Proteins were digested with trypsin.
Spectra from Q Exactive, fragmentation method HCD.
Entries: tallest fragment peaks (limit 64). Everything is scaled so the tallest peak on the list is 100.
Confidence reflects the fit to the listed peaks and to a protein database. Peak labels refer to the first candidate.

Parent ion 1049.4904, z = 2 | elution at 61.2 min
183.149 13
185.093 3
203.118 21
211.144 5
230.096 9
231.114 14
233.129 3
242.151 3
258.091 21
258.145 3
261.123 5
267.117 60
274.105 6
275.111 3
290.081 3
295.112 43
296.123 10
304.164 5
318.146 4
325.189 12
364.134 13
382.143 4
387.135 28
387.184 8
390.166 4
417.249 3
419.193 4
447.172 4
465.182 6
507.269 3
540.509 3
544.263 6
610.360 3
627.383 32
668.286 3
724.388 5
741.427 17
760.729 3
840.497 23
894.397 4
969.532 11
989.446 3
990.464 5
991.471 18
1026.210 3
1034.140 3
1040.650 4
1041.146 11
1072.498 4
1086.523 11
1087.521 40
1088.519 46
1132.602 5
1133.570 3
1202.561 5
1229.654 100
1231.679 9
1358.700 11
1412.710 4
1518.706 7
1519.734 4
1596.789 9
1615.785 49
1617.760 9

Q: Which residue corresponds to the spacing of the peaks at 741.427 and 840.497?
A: That is a gap of 99.070, so it matches valine (V) (residue mass 99.068).

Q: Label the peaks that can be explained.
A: 304.164 y2+ +ER, 417.249 y3+ +L, 627.383 y5+ +PI, 741.427 y6+ +N, 840.497 y7+ +V, 969.532 y8+ +E, 1132.602 y9+ +Y, 1229.654 y10+ +P, 1358.700 y11+ +E, 1615.785 y13+ +PC[Carbamidomethyl], 295.112 b2+ +M[Oxidation]F, 382.143 b3+ +S, 610.360 y5-NH3+, 231.114 b2-CH4SO+, 318.146 b3-CH4SO+, 364.134 b3-H2O+, 419.193 b4-CH4SO+, 465.182 b4-H2O+, 267.117 a2+, 183.149 internal-PI-CO, 211.144 internal-PI, 230.096 internal-PC[Carbamidomethyl]-CO, 233.129 internal-PY-CO, 258.091 internal-PC[Carbamidomethyl], 261.123 internal-PY, 290.081 internal-C[Carbamidomethyl]E, 325.189 internal-NPI, 387.135 internal-PC[Carbamidomethyl]E, 390.166 internal-EPY

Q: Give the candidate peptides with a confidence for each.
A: M[Oxidation]FSTPC[Carbamidomethyl]EPYEVNPILER
Confidence in the match: 0.99

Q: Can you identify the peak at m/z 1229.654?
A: That's y10+ at m/z 1229.654, in other words the last 10 residues (PYEVNPILER), charge 1+.

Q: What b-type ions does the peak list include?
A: b2 and b3.

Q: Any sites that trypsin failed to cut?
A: No missed cleavages.

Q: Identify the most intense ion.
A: The peak at m/z 1229.654 belongs to y10+, i.e. the last 10 residues (PYEVNPILER), charge 1+.